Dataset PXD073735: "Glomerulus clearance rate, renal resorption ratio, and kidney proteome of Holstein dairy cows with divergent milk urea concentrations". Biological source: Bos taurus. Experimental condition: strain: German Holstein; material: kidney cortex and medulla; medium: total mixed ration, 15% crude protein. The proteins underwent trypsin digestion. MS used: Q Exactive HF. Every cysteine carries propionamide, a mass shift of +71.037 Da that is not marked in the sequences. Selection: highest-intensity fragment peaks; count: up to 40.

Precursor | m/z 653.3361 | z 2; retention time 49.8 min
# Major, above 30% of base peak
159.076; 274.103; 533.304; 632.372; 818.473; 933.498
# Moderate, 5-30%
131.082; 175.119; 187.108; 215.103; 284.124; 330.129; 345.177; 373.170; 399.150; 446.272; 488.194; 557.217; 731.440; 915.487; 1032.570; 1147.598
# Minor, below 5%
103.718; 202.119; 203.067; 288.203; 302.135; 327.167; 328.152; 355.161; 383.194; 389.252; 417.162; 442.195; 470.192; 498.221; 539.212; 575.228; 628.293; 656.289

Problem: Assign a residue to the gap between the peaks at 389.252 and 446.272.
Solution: The gap is 57.020, which matches glycine (G), residue mass 57.021.

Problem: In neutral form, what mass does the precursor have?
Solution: M = (m/z − 1.00728) × 2 = 1304.658 Da.

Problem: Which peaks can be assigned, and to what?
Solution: 175.119 is y1, 288.203 is y2, 389.252 is y3, 446.272 is y4, 533.304 is y5, 632.372 is y6, 731.440 is y7, 818.473 is y8, 933.498 is y9, 1032.570 is y10, 1147.598 is y11, 159.076 is b2, 274.103 is b3, 373.170 is b4, 488.194 is b5, 575.228 is b6, 915.487 is y9-H2O, 355.161 is b4-H2O, 470.192 is b5-H2O, 557.217 is b6-H2O, 656.289 is b7-H2O, 131.082 is a2, 345.177 is a4, 187.108 is internal SV, 203.067 is internal DS, 215.103 is internal DV, 284.124 is internal VDS-H2O, 302.135 is internal VDS, 330.129 is internal DVD, 417.162 is internal DVDS

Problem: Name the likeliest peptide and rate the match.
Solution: SADVDSVVSGTLR
Match confidence: 99%

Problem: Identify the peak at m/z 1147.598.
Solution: m/z 1147.598 = y11; the last 11 residues (DVDSVVSGTLR), charge 1+.

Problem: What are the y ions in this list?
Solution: y1, y2, y3, y4, y5, y6, y7, y8, y9, y10 and y11.

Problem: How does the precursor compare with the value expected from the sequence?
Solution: The calculated m/z comes out at 653.3359, for an error of +0.3 ppm.